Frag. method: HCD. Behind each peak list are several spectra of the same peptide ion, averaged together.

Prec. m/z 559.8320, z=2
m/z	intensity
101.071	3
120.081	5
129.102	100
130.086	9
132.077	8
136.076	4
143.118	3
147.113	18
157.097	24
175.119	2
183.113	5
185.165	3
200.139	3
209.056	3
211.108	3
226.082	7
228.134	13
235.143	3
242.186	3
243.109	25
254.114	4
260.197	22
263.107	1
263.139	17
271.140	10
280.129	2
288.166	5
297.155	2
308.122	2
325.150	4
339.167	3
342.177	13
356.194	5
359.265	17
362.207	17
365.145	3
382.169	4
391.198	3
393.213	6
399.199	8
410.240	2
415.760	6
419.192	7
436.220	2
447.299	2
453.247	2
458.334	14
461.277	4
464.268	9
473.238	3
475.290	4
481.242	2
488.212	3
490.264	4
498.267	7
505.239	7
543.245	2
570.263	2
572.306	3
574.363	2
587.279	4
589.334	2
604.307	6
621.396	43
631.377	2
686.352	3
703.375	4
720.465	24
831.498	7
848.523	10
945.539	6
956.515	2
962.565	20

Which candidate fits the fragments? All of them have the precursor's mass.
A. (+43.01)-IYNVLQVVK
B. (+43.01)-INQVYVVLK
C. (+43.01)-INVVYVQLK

B. Totals of matched b and y ions: 3 for A, 12 for B and 6 for C.

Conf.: 99%
Matched peaks:
y1 +K	147.113
y2 +L	260.197
y3 +V	359.265
y4 +V	458.334
y5 +Y	621.396
y6 +V	720.465
y7 +Q	848.523
y8 +N	962.565
b1 +(+43.01)-I	157.097
b2 +N	271.140
b3 +Q	399.199
b4 +V	498.267
y1-NH3	130.086
y2-H2O	242.186
y7-NH3	831.498
y8-NH3	945.539
b2-NH3	254.114
b3-NH3	382.169
b4-NH3	481.242
a1	129.102
int QV-CO	200.139
int QV	228.134
int VY-CO	235.143
int NQ	243.109
int VY	263.139
int NQV	342.177
int VYV	362.207
int QVY	391.198
int VYVV	461.277
int YVVL	475.290
int QVYV	490.264
int NQVY	505.239
immonium Q	101.071
immonium Y	136.076